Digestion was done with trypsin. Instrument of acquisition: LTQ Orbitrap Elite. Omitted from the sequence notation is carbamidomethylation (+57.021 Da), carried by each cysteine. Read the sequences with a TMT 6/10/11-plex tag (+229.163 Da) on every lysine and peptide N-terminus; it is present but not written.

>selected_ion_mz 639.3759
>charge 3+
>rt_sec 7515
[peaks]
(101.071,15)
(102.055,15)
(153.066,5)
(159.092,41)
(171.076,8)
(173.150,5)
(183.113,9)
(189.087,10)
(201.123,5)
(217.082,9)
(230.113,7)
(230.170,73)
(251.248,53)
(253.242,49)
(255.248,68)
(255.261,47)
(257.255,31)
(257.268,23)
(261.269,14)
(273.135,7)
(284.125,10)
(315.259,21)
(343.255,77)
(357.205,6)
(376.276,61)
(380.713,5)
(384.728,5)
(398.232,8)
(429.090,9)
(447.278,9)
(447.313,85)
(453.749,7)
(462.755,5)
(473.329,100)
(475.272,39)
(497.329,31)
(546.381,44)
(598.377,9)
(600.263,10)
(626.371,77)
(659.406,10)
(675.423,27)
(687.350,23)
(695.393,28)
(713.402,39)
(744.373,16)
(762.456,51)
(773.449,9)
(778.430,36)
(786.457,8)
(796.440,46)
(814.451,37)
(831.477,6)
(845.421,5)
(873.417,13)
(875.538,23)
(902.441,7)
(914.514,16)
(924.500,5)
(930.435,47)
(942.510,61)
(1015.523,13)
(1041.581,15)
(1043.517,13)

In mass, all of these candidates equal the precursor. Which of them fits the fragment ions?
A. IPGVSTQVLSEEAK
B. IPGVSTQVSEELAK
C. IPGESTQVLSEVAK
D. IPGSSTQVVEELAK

C fits best. Looking at matched b and y ions, we get 4 for A, 4 for B, 13 for C and 4 for D.

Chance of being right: 0.99
Matched peaks:
376.276  y_1
447.313  y_2
546.381  y_3
675.423  y_4
762.456  y_5
875.538  y_6
343.255  b_1
497.329  b_3
626.371  b_4
713.402  b_5
814.451  b_6
942.510  b_7
1041.581  b_8
778.430  y_13-H2O++
695.393  b_5-H2O
796.440  b_6-H2O
924.500  b_7-H2O
315.259  a_1
598.377  a_4
786.457  a_6
914.514  a_7
171.076  internal ST-H2O
183.113  internal LS-H2O
189.087  internal ST
201.123  internal LS
217.082  internal ES
230.113  internal TQ
284.125  internal PGE
600.263  internal PGESTQ
101.071  imm. Q
102.055  imm. E
230.170  tag ion